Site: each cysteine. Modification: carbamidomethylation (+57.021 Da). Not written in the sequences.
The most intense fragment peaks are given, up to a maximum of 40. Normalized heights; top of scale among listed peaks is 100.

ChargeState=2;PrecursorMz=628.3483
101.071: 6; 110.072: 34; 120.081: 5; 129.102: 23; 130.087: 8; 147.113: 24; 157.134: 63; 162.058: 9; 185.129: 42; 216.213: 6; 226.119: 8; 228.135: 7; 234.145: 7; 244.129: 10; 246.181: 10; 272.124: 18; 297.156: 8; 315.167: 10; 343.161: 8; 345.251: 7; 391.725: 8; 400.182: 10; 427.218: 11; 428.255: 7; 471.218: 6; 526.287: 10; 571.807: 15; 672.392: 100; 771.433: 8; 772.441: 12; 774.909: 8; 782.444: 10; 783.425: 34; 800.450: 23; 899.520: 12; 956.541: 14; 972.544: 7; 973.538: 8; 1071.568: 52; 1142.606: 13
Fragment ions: 147.11 y1 +K, 246.18 y2 +V, 345.25 y3 +V, 672.39 y6 +PTE, 800.45 y7 +Q, 899.52 y8 +V, 956.54 y9 +G, 1071.57 y10 +N(deam), 1142.61 y11 +A, 571.81 y11++, 185.13 b2 +LA, 129.10 y1-H2O, 130.09 y1-NH3, 782.44 y7-H2O, 783.43 y7-NH3, 391.73 y7-H2O++, 157.13 a2, 226.12 internal-QP, 228.14 internal-VQ, 272.12 internal-N(deam)GV, 343.16 internal-AN(deam)GV, 400.18 internal-N(deam)GVQ, 427.22 internal-PTEV, 526.29 internal-PTEVV, 101.07 Imm-Q
Likeliest peptide: LAN(deam)GVQPTEVVK
Confidence in the match: almost certain
Other contenders: n/a
Modified residues: deamidation on N3
Intensity explained: 79%
Organism: Ectocarpus siliculosus
Neutral mass: 1254.682 Da
Residues whose order the peaks leave open: P7-E9

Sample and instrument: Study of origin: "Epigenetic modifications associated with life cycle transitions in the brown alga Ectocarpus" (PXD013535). Sample species: Ectocarpus siliculosus. Sample conditions: strain: Ec32; material: histones from isolated nuclei; extract: acid-extracted histones, SDS-PAGE gel band, protease digest. The digesting enzyme was trypsin. Instrument: Q Exactive HF-X; fragmentation: HCD.